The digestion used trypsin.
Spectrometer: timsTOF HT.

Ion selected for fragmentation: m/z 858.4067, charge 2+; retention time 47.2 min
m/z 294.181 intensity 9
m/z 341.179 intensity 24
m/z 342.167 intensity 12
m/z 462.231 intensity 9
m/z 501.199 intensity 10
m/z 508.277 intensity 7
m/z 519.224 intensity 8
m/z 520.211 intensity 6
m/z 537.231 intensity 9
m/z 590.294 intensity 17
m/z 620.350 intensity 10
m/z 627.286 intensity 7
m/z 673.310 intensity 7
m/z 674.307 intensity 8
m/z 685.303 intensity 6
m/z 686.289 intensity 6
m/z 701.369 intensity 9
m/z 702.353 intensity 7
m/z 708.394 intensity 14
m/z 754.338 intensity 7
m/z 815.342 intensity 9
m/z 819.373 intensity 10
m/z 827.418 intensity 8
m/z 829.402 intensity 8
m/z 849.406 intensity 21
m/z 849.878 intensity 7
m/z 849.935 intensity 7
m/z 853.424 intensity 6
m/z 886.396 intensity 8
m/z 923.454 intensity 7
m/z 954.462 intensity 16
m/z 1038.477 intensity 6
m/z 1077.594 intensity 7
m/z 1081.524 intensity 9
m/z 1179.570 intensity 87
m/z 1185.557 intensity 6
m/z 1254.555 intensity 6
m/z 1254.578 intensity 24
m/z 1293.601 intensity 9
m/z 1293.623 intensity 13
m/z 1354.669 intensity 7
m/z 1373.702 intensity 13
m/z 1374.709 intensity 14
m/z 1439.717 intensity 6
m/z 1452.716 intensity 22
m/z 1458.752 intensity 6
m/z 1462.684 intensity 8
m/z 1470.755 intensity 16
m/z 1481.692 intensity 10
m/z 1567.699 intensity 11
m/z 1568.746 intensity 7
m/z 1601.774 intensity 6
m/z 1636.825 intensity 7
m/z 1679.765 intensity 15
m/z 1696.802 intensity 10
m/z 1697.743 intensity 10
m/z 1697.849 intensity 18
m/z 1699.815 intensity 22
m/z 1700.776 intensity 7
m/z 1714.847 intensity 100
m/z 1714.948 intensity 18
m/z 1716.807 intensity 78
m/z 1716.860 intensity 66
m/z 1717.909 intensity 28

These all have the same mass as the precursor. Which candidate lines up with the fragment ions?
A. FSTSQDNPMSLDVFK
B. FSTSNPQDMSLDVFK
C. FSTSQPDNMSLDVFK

Candidate B: FSTSNPQDMSLDVFK. The number of matched b and y ions is 6 for A, 10 for B and 6 for C.

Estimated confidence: confident, 99%
Peak assignments:
  294.181 y2
  508.277 y4
  708.394 y6
  954.462 y8
  1179.570 y10
  590.294 y10(2+)
  1293.623 y11
  1481.692 y13
  1568.746 y14
  537.231 b5
  519.224 b5-H2O
  520.211 b5-NH3
  849.406 prec-H2O(2+)
  849.878 prec-NH3(2+)